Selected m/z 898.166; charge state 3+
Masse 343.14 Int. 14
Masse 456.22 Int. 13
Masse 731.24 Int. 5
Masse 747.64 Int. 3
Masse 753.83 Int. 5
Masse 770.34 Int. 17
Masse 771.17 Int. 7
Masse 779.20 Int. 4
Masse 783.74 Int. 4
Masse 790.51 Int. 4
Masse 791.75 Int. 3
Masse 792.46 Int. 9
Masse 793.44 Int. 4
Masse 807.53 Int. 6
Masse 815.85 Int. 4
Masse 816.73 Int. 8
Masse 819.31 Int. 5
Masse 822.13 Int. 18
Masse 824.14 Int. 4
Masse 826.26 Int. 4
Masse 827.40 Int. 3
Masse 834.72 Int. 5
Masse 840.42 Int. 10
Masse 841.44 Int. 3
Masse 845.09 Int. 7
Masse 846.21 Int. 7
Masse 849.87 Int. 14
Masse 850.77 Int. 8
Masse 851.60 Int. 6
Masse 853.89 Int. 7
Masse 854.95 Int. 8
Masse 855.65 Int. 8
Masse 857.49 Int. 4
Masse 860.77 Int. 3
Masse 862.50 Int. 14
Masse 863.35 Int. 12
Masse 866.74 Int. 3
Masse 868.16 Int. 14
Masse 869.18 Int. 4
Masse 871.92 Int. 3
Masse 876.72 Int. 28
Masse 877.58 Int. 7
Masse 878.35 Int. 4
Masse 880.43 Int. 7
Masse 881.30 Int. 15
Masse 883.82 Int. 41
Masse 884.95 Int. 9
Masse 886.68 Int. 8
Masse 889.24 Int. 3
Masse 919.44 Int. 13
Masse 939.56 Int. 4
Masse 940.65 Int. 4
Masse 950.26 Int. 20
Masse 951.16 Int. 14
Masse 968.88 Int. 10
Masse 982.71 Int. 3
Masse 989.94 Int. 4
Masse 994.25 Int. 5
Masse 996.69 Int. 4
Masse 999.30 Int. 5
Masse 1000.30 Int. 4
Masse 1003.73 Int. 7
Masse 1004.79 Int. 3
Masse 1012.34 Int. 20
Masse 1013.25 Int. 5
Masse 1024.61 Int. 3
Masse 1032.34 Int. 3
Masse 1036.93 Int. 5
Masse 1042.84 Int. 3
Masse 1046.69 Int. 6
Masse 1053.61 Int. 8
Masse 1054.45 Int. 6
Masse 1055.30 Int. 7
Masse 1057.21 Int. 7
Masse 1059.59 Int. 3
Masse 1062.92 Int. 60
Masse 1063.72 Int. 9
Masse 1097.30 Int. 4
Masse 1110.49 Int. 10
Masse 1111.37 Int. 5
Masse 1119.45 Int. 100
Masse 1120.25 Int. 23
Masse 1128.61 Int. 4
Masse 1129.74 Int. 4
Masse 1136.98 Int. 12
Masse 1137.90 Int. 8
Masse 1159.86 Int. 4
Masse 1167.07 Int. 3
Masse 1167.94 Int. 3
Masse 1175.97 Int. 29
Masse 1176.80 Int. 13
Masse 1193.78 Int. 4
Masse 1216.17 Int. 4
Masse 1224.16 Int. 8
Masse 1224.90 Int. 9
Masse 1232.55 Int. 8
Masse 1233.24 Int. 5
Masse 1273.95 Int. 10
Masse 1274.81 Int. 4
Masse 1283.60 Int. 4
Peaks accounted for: 343.14 -> b3, 456.22 -> y4 or b4, 790.51 -> y13^2, 816.73 -> b22^3, 862.50 -> y7, 919.44 -> y8 or y16^2, 968.88 -> y17^2, 1012.34 -> y18^2, 1053.61 -> y19-H2O^2, 1062.92 -> y19^2, 1119.45 -> y20^2 or b20^2, 1175.97 -> y21^2, 1232.55 -> y22^2, 1273.95 -> b23^2
Best candidate: NDLLITSVLSGNRNFEGRIHPLVK (prob. 0.99)
Mods: none
Share of listed intensity explained: 34%
Cleavages seen: 9 of 23
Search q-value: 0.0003
Source protein: Aconitate hydratase A (citB, P09339)
Protein's organism: Bacillus subtilis
Neutral mass: 2691.476 Da
Residues whose order the peaks leave open: N1-D2, V8-G11, N12-G17, R18-L22

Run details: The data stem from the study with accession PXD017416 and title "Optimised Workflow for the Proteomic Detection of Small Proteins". Origin (species): Bacillus subtilis subsp. subtilis str. 168. Recorded for this sample: strain: 168 trp+; material: cells; extract: Lys-C digest; method: LTQ Orbitrap Elite, CID. Which fragmentation method? CID. Expect fragment mass errors of up to 0.5 m/z.